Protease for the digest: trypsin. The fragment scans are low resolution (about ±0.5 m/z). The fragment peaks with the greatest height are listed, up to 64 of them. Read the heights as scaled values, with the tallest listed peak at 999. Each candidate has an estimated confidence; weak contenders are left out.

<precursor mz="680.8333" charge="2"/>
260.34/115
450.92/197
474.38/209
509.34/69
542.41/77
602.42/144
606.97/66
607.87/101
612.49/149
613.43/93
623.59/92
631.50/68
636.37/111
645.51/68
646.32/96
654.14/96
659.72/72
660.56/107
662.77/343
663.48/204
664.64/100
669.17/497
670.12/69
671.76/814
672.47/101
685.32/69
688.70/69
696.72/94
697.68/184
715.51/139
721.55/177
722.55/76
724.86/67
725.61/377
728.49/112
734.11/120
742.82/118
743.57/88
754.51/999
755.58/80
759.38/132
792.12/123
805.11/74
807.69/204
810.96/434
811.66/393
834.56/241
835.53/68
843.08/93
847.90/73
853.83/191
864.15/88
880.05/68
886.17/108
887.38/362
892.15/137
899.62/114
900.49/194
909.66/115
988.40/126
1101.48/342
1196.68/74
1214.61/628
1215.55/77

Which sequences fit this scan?
#1 EGQDSELQTLLQ (very high, 99%)

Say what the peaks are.
260.34 → y2+
474.38 → y4+
602.42 → y5+
715.51 → y6+
646.32 → b6+
759.38 → b7+
887.38 → b8+
988.40 → b9+
1101.48 → b10+
1214.61 → b11+
1196.68 → b11-H2O+
671.76 → parent-H2O++
1215.55 → b11+ isotope

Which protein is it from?
Actin-modulator (A0A8W8LQ59), residues 351 to 362; it is shared, with other genes numbering 1.